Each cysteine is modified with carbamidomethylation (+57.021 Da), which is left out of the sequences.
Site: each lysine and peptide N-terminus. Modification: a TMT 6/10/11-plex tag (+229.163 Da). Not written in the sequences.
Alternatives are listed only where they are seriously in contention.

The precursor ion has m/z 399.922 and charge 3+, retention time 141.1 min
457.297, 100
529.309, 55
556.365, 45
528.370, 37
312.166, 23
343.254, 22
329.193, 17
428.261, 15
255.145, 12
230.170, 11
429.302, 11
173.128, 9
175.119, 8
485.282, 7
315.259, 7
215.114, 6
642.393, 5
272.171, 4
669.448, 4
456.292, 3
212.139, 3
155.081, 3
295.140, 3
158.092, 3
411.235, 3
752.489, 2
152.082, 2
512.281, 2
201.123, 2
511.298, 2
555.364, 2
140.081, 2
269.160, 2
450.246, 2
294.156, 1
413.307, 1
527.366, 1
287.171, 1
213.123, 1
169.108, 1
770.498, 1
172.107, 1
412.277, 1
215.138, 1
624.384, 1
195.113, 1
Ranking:
  LNVITVGPR - very high
Modifications: only the fixed ones
Elemental formula: C51[13C]4H97N14[15N]O14
Monoisotopic mass: 1196.7444 Da
Explained intensity: 91%
Backbone bonds with an ion: 8 of 8
Protein's organism: Homo sapiens
Neutral mass: 1196.744 Da
Residues the ladder does not order: none
Ion assignments:
155.081	int(GP)
158.092	y1-NH3
173.128	int(TV-CO)
175.119	y1
201.123	int(TV)
215.138	int(IT)
230.170	cleaved tag
255.145	y2-NH3
272.171	y2
312.166	y3-NH3
315.259	a1
329.193	y3
343.254	b1
411.235	y4-NH3
428.261	y4
429.302	a2
457.297	b2
511.298	y5-H2O
512.281	y5-NH3
528.370	a3
529.309	y5
556.365	b3
624.384	y6-H2O
642.393	y6
669.448	b4
752.489	b5-H2O
770.498	b5

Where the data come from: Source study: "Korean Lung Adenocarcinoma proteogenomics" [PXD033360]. Derived from Homo sapiens. Sample details: material: lung tissue; clinical group: never-smoker lung adenocarcinoma without EGFR or ALK alteration; extract: tryptic peptides, high-pH reversed-phase fraction, global proteome; fraction: 22. Protein cleavage by trypsin. Precursors were fragmented using HCD; instrument: Q Exactive.